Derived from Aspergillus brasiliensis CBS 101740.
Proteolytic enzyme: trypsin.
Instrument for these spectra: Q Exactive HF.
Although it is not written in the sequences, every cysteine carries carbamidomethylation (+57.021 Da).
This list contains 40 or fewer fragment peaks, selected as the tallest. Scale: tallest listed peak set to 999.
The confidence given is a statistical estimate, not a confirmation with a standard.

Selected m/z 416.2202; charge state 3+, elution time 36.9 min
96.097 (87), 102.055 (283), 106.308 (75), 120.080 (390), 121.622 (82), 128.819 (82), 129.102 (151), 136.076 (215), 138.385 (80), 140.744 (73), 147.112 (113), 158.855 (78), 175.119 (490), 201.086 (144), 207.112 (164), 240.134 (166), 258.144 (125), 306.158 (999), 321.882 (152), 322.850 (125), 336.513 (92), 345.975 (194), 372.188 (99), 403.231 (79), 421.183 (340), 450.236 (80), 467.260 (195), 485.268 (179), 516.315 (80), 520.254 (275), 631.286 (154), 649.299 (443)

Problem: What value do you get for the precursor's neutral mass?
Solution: A neutral mass of 1245.639 Da follows from (m/z − 1.00728) × 3.

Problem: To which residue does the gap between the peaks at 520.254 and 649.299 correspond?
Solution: The gap amounts to 129.045; the matching residue is glutamate (E) at residue mass 129.043.

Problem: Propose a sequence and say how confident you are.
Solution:
1. EKNILEVDMR	99%

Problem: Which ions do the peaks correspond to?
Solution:
mz,ion
175.119,y1
306.158,y2
421.183,y3
520.254,y4
649.299,y5
258.144,b2
372.188,b3
485.268,b4
631.286,y5-H2O
240.134,b2-H2O
467.260,b4-H2O
102.055,a1